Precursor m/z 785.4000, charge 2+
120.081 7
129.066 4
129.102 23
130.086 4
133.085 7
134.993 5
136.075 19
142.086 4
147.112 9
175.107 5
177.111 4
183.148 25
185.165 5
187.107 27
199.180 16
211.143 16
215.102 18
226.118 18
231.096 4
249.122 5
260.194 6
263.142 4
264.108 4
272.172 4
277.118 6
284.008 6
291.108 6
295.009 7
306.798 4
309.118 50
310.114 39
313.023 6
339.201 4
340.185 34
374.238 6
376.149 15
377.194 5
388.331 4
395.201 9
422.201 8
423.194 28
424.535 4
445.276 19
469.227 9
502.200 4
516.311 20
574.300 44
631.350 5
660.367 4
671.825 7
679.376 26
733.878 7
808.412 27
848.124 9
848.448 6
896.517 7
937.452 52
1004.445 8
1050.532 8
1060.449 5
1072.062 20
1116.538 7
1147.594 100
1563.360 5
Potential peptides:
1) [Carbamyl]-Q[Deamidated]HIPLEEYAANLK - high
Monoisotopic mass: 1568.7835 Da
Error: +1.3 ppm
Explained intensity: 59%
Bonds covered: 11 of 12
Source protein: Isoamyl acetate-hydrolyzing esterase 1 homolog (IAH1, Q2TAA2)
Protein positions: 100-112
Species: Homo sapiens
Observed mass: 1568.785 Da
Fragment ions:
m/z 129.102: y1-H2O
m/z 130.086: y1-NH3
m/z 136.075: Imm-Y
m/z 147.112: y1
m/z 183.148: internal IP-CO
m/z 211.143: internal IP
m/z 260.194: y2
m/z 310.114: b2
m/z 340.185: y6²⁺
m/z 374.238: y3
m/z 395.201: a3
m/z 423.194: b3
m/z 445.276: y4
m/z 469.227: y8²⁺
m/z 516.311: y5
m/z 574.300: y10²⁺
m/z 679.376: y6
m/z 808.412: y7
m/z 937.452: y8
m/z 1050.532: y9
m/z 1147.594: y10

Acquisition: Organism(s): Homo sapiens. The enzyme used for digestion was trypsin. Fragmentation mode: HCD.